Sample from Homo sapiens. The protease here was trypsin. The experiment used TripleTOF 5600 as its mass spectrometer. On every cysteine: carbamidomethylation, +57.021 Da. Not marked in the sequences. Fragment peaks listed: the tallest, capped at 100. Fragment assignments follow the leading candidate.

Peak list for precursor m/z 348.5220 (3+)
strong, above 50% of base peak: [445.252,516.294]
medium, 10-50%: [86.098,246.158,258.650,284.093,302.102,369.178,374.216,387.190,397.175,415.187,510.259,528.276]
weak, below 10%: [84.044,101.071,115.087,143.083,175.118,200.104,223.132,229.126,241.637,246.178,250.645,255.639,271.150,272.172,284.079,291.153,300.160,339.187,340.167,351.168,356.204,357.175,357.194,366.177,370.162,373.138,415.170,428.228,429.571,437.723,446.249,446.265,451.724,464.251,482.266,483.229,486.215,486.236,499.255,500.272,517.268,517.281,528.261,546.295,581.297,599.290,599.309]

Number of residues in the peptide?
10 residues in total.

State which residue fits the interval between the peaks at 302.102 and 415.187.
That is a gap of 113.085, so it matches leucine or isoleucine (L/I) (residue mass 113.084).

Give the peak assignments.
175.118  y1
246.158  y2
374.216  y3
445.252  y4
223.132  y4++
516.294  y5
258.650  y5++
302.102  b3
415.187  b4
528.276  b5
599.309  b6
356.204  y3-H2O
357.194  y3-NH3
428.228  y4-NH3
284.093  b3-H2O
397.175  b4-H2O
510.259  b5-H2O
581.297  b6-H2O
387.190  a4
115.087  internal AA-CO
143.083  internal AA
200.104  internal AQ
84.044  imm(E-H2O)
86.098  imm(L/I)
101.071  imm(Q)

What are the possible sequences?
EGDLIAAQAR
Conf.: very strong

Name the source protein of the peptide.
Prelamin-A/C (LMNA, P02545), residues 124 to 133.

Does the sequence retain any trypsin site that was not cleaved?
Zero.

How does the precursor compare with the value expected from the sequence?
+3.3 ppm, based on a calculated m/z of 348.5209.

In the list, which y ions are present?
y1, y2, y3, y4 and y5.